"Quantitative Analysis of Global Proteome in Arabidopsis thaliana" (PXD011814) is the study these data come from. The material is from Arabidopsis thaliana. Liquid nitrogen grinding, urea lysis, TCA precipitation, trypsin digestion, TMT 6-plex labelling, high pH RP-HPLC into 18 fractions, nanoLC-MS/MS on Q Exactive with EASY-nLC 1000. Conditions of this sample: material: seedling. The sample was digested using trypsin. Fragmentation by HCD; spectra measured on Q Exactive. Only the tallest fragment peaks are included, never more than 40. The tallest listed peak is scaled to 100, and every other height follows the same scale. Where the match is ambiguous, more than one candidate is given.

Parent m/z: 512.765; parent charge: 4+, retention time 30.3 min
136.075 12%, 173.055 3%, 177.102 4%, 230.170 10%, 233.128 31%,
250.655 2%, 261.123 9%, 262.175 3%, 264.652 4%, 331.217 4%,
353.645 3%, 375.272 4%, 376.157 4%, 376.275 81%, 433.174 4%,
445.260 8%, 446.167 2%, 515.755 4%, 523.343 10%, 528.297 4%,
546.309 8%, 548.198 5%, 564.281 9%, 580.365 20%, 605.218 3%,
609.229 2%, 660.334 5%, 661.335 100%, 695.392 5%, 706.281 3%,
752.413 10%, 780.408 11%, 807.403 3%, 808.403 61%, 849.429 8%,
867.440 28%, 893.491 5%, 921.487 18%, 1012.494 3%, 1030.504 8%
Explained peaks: 376.275 (y1 +K[TMT6plex]), 523.343 (y2 +F), 262.175 (y2++), 580.365 (y3 +G), 695.392 (y4 +D), 752.413 (y5 +G), 867.440 (y6 +N[Deamidated]), 1030.504 (y7 +Y), 515.755 (y7++), 564.281 (y8++ +P), 331.217 (b1 +[TMT6plex]-T), 445.260 (b2 +N), 546.309 (b3 +T), 661.335 (b4 +D), 808.403 (b5 +F), 921.487 (b6 +L), 849.429 (y6-H2O), 1012.494 (y7-H2O), 528.297 (b3-H2O), 780.408 (a5), 893.491 (a6), 173.055 (N[Deamidated]G internal), 233.128 (PY-CO internal), 261.123 (PY internal), 433.174 (PYN[Deamidated]G internal), 548.198 (PYN[Deamidated]GD internal), 605.218 (PYN[Deamidated]GDG internal), 136.075 (imm. Y), 230.170 (intact tag)
Hits:
1) [TMT6plex]-TNTDFLPYN[Deamidated]GDGFK[TMT6plex] [0.99]
Elemental formula: C88[13C]8H140N18[15N]2O29; Bonds covered: 13 of 13; Species: Arabidopsis thaliana; Neutral mass: 2047.031 Da